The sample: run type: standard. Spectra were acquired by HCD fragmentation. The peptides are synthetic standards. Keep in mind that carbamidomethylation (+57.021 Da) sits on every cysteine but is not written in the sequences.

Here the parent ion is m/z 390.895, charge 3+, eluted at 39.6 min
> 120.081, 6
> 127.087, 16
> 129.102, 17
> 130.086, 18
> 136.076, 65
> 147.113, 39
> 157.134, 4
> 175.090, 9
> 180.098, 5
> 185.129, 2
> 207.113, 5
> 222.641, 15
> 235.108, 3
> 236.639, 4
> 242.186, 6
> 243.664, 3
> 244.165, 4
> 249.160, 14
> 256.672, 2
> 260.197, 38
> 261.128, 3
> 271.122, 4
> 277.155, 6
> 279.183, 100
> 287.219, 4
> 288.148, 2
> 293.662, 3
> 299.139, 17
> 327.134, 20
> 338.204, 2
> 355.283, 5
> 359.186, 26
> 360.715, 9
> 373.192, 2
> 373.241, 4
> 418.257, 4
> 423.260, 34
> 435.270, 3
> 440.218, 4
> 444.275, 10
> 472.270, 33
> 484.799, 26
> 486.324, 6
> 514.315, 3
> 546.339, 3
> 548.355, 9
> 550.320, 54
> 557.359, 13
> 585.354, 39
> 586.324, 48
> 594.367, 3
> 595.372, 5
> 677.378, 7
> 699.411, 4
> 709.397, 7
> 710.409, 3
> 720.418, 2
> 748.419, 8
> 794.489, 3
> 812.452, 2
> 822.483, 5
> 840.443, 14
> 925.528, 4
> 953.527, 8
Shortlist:
1) AMRLLYYLK (confidence 99%)
Modified residues: none | Chemical formula: C56H91N13O12S | Neutral mass: 1169.663 Da | Order not shown by the fragments: none
Fragment assignments:
- y1-H2O, 129.102
- y1-NH3, 130.086
- Imm-Y, 136.076
- y1, 147.113
- a2, 175.090
- b3(2+), 180.098
- b4(2+), 236.639
- y2-H2O, 242.186
- internal LY-CO, 249.160
- y2, 260.197
- internal LY, 277.155
- internal MR, 288.148
- y4(2+), 293.662
- internal YY-CO, 299.139
- internal YY, 327.134
- b3, 359.186
- y3, 423.260
- internal LYY, 440.218
- a4, 444.275
- b4, 472.270
- y7(2+), 484.799
- internal MRLL, 514.315
- internal RLLY, 546.339
- y8(2+), 550.320
- a5, 557.359
- b5, 585.354
- y4, 586.324
- y5, 699.411
- a6, 720.418
- b6, 748.419